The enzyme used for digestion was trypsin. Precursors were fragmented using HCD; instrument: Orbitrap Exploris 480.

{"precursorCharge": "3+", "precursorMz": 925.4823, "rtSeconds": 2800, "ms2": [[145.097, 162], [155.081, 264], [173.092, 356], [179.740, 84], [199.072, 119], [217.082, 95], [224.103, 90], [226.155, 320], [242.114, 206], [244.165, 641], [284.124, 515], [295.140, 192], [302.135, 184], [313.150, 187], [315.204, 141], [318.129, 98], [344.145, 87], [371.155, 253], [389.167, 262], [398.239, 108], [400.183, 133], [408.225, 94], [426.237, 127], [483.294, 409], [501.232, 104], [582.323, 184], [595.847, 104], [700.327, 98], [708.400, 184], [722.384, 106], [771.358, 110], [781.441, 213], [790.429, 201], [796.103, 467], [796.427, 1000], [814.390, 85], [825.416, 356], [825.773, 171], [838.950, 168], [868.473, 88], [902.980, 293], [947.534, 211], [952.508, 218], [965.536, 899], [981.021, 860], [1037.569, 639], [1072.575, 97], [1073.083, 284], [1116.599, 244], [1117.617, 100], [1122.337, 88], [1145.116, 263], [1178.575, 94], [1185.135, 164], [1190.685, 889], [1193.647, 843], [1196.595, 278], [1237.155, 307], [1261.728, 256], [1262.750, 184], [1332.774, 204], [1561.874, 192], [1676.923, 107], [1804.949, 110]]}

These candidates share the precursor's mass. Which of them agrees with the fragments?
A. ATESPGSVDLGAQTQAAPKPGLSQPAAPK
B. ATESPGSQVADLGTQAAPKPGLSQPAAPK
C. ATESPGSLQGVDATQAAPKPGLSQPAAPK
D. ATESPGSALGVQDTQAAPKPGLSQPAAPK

D. Matched b and y ions per candidate: 19 for A, 19 for B, 20 for C and 27 for D.

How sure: 0.99
Ion assignments:
145.097  a2
155.081  b2-H2O
173.092  b2
199.072  internal ES-H2O
217.082  internal ES
224.103  internal SPG-H2O
226.155  y2-H2O
242.114  internal SPG
244.165  y2
284.124  b3-H2O
295.140  internal SQP-H2O
302.135  b3
313.150  internal SQP
315.204  y3
318.129  internal TES
371.155  b4-H2O
389.167  b4
398.239  internal LGVQ
400.183  internal GVQD
426.237  y9-NH3^2
483.294  y5
595.847  y12^2
781.441  y16^2
814.390  b9
838.950  y17^2
868.473  y9
902.980  y18^2
947.534  y10-H2O
952.508  y19^2
965.536  y10
981.021  y20^2
1037.569  y21^2
1073.083  y22^2
1116.599  y23^2
1145.116  y24^2
1185.135  y25-NH3^2
1190.685  y12
1193.647  y25^2
1237.155  y26^2
1261.728  y13
1332.774  y14
1561.874  y16
1676.923  y17
1804.949  y18